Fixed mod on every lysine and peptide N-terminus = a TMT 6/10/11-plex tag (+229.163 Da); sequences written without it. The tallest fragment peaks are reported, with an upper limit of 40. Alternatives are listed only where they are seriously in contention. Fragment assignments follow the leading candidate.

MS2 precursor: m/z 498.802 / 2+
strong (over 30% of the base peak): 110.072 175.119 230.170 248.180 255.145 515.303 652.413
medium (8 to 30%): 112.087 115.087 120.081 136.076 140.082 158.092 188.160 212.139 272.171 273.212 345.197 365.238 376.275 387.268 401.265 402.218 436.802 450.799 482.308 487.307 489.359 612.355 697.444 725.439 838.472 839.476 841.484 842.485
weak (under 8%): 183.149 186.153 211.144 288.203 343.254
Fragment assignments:
- y1 +R, 175.119
- y2 +P, 272.171
- y4 +PL, 482.308
- y6 +GL, 652.413
- b1 +D, 345.197
- b2 +G, 402.218
- b3 +L, 515.303
- b4 +P, 612.355
- b5 +L, 725.439
- y1-NH3, 158.092
- y2-NH3, 255.145
- a3, 487.307
- a5, 697.444
- int. LP-CO, 183.149
- int. LP, 211.144
- imm. R-NH3, 112.087
- cleaved tag, 230.170
Peptide candidates:
1. DGLPLPR	0.99
PTMs: only the fixed ones; Chemical formula: C42[13C]4H78N11[15N]O12; Share of listed intensity explained: 55%; Cleavages seen: 6 of 6; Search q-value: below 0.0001; Neutral mass: 995.589 Da

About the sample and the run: This sample is of Equus caballus origin. Experimental condition: strain: Thoroughbred; material: gluteus medius muscle; mixed groups: 5 RER-susceptible and 5 control horses in one TMT11 multiplex. Proteins were proteolysed with trypsin. Instrument used: Q Exactive HF.